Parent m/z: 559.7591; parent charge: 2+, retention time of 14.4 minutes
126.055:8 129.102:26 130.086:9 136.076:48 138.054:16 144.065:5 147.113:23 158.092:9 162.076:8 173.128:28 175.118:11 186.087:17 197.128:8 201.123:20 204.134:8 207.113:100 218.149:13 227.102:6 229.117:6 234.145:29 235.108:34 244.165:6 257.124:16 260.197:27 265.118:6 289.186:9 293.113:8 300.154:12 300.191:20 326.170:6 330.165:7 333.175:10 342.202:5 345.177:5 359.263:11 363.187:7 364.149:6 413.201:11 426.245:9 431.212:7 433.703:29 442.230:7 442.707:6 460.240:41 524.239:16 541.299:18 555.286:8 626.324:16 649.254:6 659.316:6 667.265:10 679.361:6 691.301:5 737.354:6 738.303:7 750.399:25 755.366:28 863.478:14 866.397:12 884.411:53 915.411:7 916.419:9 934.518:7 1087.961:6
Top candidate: AYEEAEHAAK - 99%
Modifications: none
Formula: C48H71N13O18
Monoisotopic mass: 1117.5040 Da
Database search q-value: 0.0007
Precursor neutral mass: 1117.504 Da
Ions assigned: 207.113: a2, 884.411: y8, 136.076: immonium Y, 235.108: b2, 433.703: y8-H2O++, 755.366: y7, 129.102: y1-H2O, 147.113: y1, 201.123: y2-NH3, 524.239: y9++, 626.324: y6, 218.149: y2, 866.397: y8-H2O, 130.086: y1-NH3, 426.245: y4, 289.186: y3, 555.286: y5, 293.113: internal YE, 265.118: internal YE-CO, 364.149: b3, 737.354: y7-H2O, 442.707: y8++

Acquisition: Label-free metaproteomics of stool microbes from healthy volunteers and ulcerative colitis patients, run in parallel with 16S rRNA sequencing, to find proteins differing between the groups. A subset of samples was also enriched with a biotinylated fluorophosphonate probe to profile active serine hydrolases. The sample: organism: human gut microbiota; material: fecal microbes (stool). Proteolysis was carried out with trypsin. Which instrument and fragmentation? Orbitrap Fusion and HCD.